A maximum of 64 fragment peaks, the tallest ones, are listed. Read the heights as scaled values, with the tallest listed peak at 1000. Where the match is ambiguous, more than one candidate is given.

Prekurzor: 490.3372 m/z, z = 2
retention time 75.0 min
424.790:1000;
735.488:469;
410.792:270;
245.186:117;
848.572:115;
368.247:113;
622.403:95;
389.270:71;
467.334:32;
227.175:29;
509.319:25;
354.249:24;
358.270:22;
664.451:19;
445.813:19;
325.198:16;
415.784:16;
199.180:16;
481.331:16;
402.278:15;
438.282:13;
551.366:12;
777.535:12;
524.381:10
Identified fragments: 245.186: y2, 358.270: y3, 325.198: b3, 509.319: b5, 622.403: b6, 735.488: b7, 368.247: b7²⁺, 848.572: b8, 424.790: b8²⁺, 227.175: y2-H2O, 415.784: b8-H2O²⁺, 481.331: precursor-H2O²⁺, 438.282: int(PRAL), 551.366: int(PRALL), 664.451: int(PRALLL)
Match: APRALLLLL, about even; LARPALLLL, about even; ARPALLLLL, less likely
The fragments do not clearly separate these candidates.
Observed mass: 978.660 Da

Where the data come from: The sample originates from Homo sapiens. The study implements ion mobility timsTOF mass spectrometry for immunopeptidomics of HLA-presented peptides and compares it with orbitrap-based immunopeptidomics on benign and malignant primary samples of solid tissue and hematological origin. Benign tissue immunopeptidomes were used to build reference databases and to identify tumor antigens. Experimental condition: extract: HLA ligand immunoaffinity purification; method: Orbitrap Fusion Lumos DDA. Prep note: protease digestion skipped. Fragmented using CID.